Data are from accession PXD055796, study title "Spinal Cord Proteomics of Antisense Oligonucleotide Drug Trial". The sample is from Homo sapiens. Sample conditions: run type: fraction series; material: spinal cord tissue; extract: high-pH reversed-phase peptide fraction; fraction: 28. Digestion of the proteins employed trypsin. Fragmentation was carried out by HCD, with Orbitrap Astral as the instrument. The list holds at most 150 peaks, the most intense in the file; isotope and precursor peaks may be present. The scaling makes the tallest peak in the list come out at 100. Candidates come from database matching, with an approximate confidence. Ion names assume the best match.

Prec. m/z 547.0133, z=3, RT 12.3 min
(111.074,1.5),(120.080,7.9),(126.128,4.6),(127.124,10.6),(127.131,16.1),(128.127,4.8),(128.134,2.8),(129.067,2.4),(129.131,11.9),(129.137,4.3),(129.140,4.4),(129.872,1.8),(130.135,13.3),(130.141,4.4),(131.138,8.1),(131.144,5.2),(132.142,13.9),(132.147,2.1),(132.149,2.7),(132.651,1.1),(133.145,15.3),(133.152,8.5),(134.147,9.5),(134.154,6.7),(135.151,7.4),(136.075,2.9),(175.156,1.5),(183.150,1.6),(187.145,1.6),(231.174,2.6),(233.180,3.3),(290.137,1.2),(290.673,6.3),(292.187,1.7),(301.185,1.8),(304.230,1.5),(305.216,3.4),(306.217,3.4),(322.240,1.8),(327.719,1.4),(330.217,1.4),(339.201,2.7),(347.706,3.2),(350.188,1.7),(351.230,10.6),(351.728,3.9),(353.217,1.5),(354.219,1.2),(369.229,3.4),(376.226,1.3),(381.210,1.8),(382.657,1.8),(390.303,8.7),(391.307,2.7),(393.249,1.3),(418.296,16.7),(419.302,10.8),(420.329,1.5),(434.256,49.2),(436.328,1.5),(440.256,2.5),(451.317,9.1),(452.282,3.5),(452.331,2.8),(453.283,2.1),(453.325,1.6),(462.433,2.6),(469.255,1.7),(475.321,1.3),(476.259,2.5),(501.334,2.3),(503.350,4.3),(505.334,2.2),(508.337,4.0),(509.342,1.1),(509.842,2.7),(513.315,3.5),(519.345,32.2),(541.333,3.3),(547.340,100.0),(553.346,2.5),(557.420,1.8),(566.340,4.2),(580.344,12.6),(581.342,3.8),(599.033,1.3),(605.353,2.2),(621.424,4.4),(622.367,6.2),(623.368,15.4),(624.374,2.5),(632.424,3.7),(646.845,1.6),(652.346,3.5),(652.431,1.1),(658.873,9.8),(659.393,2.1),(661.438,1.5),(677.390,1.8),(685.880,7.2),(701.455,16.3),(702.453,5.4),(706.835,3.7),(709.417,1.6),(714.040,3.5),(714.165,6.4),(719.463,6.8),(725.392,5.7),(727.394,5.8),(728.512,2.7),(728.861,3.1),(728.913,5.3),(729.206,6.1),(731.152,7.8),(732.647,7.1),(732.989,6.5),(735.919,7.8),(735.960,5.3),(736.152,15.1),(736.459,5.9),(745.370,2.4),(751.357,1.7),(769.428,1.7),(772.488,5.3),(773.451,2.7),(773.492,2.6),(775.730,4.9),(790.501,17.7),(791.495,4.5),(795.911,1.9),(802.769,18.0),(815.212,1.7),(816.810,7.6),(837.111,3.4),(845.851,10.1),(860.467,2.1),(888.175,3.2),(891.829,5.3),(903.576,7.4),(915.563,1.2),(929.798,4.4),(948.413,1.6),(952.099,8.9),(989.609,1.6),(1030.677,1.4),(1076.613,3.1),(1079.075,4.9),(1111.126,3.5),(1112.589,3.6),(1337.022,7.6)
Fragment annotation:
* 126.13 = reporter
* 127.12 = reporter
* 127.13 = reporter
* 128.13 = reporter
* 128.13 = reporter
* 129.13 = reporter
* 129.14 = reporter
* 129.14 = reporter
* 130.14 = reporter
* 130.14 = reporter
* 131.14 = reporter
* 131.14 = reporter
* 132.14 = reporter
* 132.15 = reporter
* 132.15 = reporter
* 133.15 = reporter
* 133.15 = reporter
* 134.15 = reporter
* 134.15 = reporter
* 135.15 = reporter
* 305.22 = cleaved tag
* 390.30 = a1+
* 391.31 = a1+ isotope
* 418.30 = b1+
* 451.32 = y1+
* 452.28 = y6-NH3++
* 501.33 = b2-H2O+
* 508.34 = y2+
* 509.34 = y2+ isotope
* 519.35 = b2+
* 541.33 = parent-NH3+++
* 605.35 = y3-H2O+
* 623.37 = y3+
* 624.37 = y3+ isotope
* 632.42 = b3+
* 701.46 = b4-H2O+
* 702.45 = b4-H2O+ isotope
* 719.46 = b4+
* 736.46 = y4+
* 772.49 = b5-H2O+
* 773.49 = b5-H2O+ isotope
* 790.50 = b5+
* 903.58 = b6+
* 989.61 = y7-H2O+
Best hit: (tmtpro)-LTLSALLDGK(tmtpro)
Confidence: weak, 50%
Other candidates: (tmtpro)-LTLSALIDGK(tmtpro), weak, 50%
Neutral mass: 1638.018 Da